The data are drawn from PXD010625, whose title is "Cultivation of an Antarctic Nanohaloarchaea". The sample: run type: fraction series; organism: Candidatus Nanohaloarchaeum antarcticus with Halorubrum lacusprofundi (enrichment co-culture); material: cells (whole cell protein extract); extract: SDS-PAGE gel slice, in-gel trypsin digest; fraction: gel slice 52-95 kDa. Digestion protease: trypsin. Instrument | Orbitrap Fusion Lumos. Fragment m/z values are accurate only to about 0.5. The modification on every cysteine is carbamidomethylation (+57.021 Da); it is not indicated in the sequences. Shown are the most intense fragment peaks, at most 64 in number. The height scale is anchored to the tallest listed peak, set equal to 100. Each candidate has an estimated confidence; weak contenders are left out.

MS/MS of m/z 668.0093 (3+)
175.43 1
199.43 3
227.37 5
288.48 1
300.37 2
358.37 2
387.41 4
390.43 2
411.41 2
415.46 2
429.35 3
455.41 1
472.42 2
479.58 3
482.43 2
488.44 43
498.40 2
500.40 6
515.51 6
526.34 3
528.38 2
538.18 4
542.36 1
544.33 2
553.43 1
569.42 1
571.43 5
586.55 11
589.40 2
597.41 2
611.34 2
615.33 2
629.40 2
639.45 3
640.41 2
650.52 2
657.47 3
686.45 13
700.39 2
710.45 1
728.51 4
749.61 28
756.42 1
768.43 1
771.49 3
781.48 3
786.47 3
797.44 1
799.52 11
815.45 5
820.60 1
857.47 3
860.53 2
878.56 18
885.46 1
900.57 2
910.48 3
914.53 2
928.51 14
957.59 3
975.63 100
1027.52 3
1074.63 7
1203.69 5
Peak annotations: 387.41 [y3+] | 515.51 [y4+] | 586.55 [y5+] | 749.61 [y6+] | 878.56 [y7+] | 975.63 [y8+] | 488.44 [y8++] | 1074.63 [y9+] | 538.18 [y9++] | 1203.69 [y10+] | 500.40 [b5+] | 571.43 [b6+] | 686.45 [b7+] | 799.52 [b8+] | 928.51 [b9+] | 1027.52 [b10+] | 914.53 [b17++] | 781.48 [b8-H2O+] | 472.42 [a5+] | 771.49 [a8+]
Assignment: AAEDLADIEVPEYAQVIR, probability 99%
Mods: none; Error: +0.3 ppm; Share of listed intensity explained: 75%; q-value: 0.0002; Measured neutral mass: 2001.006 Da